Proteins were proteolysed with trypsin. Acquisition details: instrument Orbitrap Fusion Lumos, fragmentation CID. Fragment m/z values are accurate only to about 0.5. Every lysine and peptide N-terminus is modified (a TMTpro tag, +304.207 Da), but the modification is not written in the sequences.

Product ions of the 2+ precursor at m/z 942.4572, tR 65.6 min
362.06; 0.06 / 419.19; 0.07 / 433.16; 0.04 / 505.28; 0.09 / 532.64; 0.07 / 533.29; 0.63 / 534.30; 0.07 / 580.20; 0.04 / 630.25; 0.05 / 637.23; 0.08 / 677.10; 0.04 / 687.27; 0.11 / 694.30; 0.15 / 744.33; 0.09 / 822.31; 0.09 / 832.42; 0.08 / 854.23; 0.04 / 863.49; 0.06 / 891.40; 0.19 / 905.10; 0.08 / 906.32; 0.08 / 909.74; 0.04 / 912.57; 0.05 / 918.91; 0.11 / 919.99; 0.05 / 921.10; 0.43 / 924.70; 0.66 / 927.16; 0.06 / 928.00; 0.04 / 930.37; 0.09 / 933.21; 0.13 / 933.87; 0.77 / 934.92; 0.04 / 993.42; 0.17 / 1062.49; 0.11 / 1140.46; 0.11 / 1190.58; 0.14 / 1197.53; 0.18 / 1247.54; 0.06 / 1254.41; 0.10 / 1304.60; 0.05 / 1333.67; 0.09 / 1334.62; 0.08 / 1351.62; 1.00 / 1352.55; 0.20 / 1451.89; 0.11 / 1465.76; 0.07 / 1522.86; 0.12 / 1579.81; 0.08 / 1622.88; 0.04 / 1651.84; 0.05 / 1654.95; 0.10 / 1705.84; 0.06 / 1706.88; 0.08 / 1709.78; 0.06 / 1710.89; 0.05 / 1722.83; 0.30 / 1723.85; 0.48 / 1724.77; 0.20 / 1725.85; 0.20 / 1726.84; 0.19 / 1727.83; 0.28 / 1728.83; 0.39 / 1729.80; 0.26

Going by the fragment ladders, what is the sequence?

The 2+ precursor ion, m/z 942.4572, has neutral mass 1882.900 Da.

Take water plus a proton (19.018) as the start and read the y series from the C-terminus:
y ion 433.16: +414.14 = an unresolved gap
y ion 580.20: +147.04 = F
y ion 637.23: +57.03 = G
y ion 694.30: +57.07 = G
y ion 822.31: +128.01 = Q
y ion 993.42: +171.11 = maybe G + N; order not shown
y ion 1140.46: +147.04 = F
y ion 1197.53: +57.07 = G
y ion 1254.41: +56.88 = G
y ion 1351.62: +97.21 = P
y ion 1465.76: +114.14 = N
y ion 1522.86: +57.10 = G
Last y -> MH+ (whole peptide): 361.05 = G with the terminal +304.21

b ladder, starting at 1.007 for a proton, read from the N-terminus:
b ion 419.19: +418.18 = maybe N, or G + G, after taking off the terminal +304.21
b ion 533.29: +114.10 = N
b ion 630.25: +96.96 = P
b ion 687.27: +57.02 = G
b ion 744.33: +57.06 = G
b ion 891.40: +147.07 = F
b ion 1062.49: +171.09 = maybe G + N; order not shown
b ion 1190.58: +128.09 = Q
b ion 1247.54: +56.96 = G
b ion 1304.60: +57.06 = G
b ion 1622.88: +318.28 = an unresolved gap
b ion 1709.78: +86.90 = S
Interval from the last b ion to the full peptide (MH+ less H2O): 156.12 = R

The complement of y 433.16 lies 171.13 from b 1622.88: maybe G + N; order not shown

These steps get as far as GGNPGGF<gap 171.09>QGGF<gap 171.13>SR, leaving the gaps open.

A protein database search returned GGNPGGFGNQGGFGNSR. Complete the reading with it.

171.09 = GN (calculated 171.064)
171.13 = GN (calculated 171.064)
The whole peptide comes to 1882.900 Da, against 1882.900 measured.

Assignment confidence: 0.99
Fragment assignments: 433.16 is y4, 580.20 is y5, 637.23 is y6, 694.30 is y7, 822.31 is y8, 993.42 is y10, 1140.46 is y11, 1197.53 is y12, 1254.41 is y13, 1351.62 is y14, 1465.76 is y15, 1522.86 is y16, 419.19 is b2, 533.29 is b3, 630.25 is b4, 687.27 is b5, 744.33 is b6, 891.40 is b7, 1062.49 is b9, 1190.58 is b10, 1247.54 is b11, 1304.60 is b12, 1622.88 is b15, 1709.78 is b16, 1333.67 is y14-H2O, 930.37 is b8-H2O, 505.28 is a3, 863.49 is a7, 933.87 is prec-H2O^2, 534.30 is b3 13C, 1334.62 is y14-H2O 13C, 1352.55 is y14 13C, 1710.89 is b16 13C